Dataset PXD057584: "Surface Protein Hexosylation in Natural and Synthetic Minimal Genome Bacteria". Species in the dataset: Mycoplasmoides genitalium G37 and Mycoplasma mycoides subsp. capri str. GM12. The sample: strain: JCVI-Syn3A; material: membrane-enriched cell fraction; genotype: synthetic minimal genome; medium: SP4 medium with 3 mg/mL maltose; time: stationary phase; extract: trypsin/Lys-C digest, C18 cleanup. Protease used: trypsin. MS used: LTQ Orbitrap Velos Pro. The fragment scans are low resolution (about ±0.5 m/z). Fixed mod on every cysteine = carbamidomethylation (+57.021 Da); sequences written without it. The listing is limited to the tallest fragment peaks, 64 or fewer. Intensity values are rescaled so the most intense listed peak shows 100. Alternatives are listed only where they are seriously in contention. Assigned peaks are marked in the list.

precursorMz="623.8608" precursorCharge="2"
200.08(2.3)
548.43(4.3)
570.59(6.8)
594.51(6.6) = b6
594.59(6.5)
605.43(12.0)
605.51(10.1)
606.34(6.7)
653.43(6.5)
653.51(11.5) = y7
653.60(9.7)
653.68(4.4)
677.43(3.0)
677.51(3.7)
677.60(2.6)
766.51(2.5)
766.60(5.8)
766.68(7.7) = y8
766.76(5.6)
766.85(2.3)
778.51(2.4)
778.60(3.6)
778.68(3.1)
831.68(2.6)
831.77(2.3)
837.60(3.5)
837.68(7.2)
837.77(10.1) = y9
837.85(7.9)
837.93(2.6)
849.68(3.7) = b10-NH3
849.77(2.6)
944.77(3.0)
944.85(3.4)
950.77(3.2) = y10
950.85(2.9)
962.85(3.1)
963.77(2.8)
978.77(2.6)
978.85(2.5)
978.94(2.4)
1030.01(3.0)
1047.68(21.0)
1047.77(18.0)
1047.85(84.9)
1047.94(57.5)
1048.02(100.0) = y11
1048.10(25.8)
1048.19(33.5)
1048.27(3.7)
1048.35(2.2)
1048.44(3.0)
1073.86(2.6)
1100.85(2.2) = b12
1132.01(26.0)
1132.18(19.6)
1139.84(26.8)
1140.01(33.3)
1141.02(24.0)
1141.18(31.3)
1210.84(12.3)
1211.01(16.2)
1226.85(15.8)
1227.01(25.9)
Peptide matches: {"AKPIAIGGGTYAK": "90%"}
Mods: none | Chemical formula: C57H95N15O16 | Calculated mass: 1245.7081 Da | Bond coverage: 6 of 12 | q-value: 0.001 | Protein: Dipeptidase family protein (TS59_0605, A0AAE2EJ09) | Position in protein: 390-402 | Residues the ladder does not order: A1-K2, G7-A12